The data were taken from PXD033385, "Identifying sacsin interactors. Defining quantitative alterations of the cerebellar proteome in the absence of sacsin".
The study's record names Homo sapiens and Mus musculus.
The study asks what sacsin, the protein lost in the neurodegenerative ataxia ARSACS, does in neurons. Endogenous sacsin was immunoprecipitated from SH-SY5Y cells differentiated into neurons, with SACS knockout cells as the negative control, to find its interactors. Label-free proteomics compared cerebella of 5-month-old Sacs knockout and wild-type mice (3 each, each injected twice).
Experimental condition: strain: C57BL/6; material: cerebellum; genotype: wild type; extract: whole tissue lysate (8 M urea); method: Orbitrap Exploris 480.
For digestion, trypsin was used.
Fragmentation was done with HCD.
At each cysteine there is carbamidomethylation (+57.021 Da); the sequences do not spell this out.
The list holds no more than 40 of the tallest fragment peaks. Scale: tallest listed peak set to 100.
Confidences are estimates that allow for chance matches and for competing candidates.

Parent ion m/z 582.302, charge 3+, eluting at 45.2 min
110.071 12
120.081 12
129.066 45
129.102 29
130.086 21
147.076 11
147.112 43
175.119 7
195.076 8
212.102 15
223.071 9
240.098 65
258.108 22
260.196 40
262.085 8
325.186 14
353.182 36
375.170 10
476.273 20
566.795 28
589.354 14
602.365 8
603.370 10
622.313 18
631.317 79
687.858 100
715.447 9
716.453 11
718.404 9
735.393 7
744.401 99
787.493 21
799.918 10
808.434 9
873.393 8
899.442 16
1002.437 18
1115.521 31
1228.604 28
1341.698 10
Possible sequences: {"EQLLEREEEISELK": "almost certain, 99%"}
Modifications: none
Formula: C74H125N19O29
Monoisotopic mass: 1743.8891 Da
Intensity explained: 67%
Backbone bonds with an ion: 10 of 13
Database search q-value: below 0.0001
Residues whose order the peaks leave open: R6-E8, S11-E12
Assignments:
110.071 12 ?
120.081 12 ?
129.066 45 ?
129.102 29 y1-H2O
130.086 21 y1-NH3
147.076 11 ?
147.112 43 y1
175.119 7 ?
195.076 8 ?
212.102 15 ?
223.071 9 ?
240.098 65 b2-H2O
258.108 22 b2
260.196 40 y2
262.085 8 ?
325.186 14 ?
353.182 36 b3-H2O
375.170 10 ?
476.273 20 y4
566.795 28 y9++
589.354 14 y5
602.365 8 ?
603.370 10 ?
622.313 18 y10-H2O++
631.317 79 y10++
687.858 100 y11++
715.447 9 ?
716.453 11 ?
718.404 9 y6
735.393 7 y12-H2O++
744.401 99 y12++
787.493 21 ?
799.918 10 y13-NH3++
808.434 9 y13++
873.393 8 ?
899.442 16 ?
1002.437 18 ?
1115.521 31 ?
1228.604 28 ?
1341.698 10 ?